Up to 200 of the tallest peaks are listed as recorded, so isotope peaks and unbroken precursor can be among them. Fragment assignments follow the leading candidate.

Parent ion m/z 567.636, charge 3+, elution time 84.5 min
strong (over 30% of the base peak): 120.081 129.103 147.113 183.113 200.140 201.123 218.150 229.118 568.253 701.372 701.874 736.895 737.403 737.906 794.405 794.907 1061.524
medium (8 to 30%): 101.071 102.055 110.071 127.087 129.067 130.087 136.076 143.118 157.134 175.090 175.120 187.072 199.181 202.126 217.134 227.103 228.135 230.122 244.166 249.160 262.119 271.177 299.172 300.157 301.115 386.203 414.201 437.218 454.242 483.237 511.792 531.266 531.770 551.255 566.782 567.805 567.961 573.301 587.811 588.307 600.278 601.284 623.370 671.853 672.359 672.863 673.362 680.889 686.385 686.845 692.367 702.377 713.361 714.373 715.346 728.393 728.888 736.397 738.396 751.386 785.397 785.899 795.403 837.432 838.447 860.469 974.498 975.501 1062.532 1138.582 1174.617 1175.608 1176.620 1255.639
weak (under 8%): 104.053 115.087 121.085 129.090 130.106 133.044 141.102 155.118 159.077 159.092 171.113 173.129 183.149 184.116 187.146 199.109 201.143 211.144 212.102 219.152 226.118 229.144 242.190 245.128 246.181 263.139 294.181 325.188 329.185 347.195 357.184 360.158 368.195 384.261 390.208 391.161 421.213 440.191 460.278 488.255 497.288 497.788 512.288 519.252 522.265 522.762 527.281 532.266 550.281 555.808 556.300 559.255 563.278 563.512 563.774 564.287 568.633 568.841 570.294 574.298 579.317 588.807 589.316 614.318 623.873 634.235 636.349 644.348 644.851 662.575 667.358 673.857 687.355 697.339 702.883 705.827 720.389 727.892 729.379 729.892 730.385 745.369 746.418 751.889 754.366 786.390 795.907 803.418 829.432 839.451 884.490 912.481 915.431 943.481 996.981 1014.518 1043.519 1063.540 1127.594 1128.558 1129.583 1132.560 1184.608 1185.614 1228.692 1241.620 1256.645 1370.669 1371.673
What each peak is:
y1	147.113
y2	218.150
y3	347.195
y4	460.278
y6	736.397
y7	837.432
y8	974.498
y9	1061.524
y9²⁺	531.266
y10	1174.617
y10²⁺	587.811
y11²⁺	644.348
y13²⁺	701.372
y14²⁺	736.895
y15²⁺	794.405
b2	229.118
b3	300.157
b4	357.184
b5	414.201
b6	527.281
b12	1241.620
y1-H2O	129.103
y1-NH3	130.087
y2-H2O	200.140
y3-H2O	329.185
y9-H2O	1043.519
y9-H2O²⁺	522.265
y13-H2O²⁺	692.367
y14-H2O²⁺	727.892
y14-NH3²⁺	728.393
y15-H2O²⁺	785.397
a2	201.123
a5	386.203
internal GGI	228.135
internal AGGI	299.172
internal DAGG	301.115
immonium E	102.055
immonium H	110.071
immonium F	120.081
immonium F isotope	121.085
y1-H2O isotope	130.106
y2-H2O isotope	201.143
a2 isotope	202.126
y2 isotope	219.152
b2 isotope	230.122
y9-H2O²⁺ isotope	522.762
y9²⁺ isotope	531.770
y10²⁺ isotope	588.307
y10²⁺ 2nd isotope	588.807
y11²⁺ isotope	644.851
y13²⁺ isotope	701.874
y13²⁺ 2nd isotope	702.377
y13²⁺ 3rd isotope	702.883
y14²⁺ isotope	737.403
y14²⁺ 2nd isotope	737.906
y15-H2O²⁺ isotope	785.899
y15²⁺ isotope	794.907
y15²⁺ 2nd isotope	795.403
y15²⁺ 3rd isotope	795.907
y8 isotope	975.501
y9 isotope	1062.532
y9 2nd isotope	1063.540
Proposed sequence: LDAGGILSHTFELEAK
Estimated probability: 0.50
Other candidates: LDAGGIISHTFELEAK [0.50]
These differ only by I and L, which have the same mass.

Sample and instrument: Experimental condition: material: tempeh; extract: SDS lysate, S-Trap tryptic peptides. Proteins were proteolysed with trypsin. The instrument was Orbitrap Exploris 480, and the fragmentation method was HCD.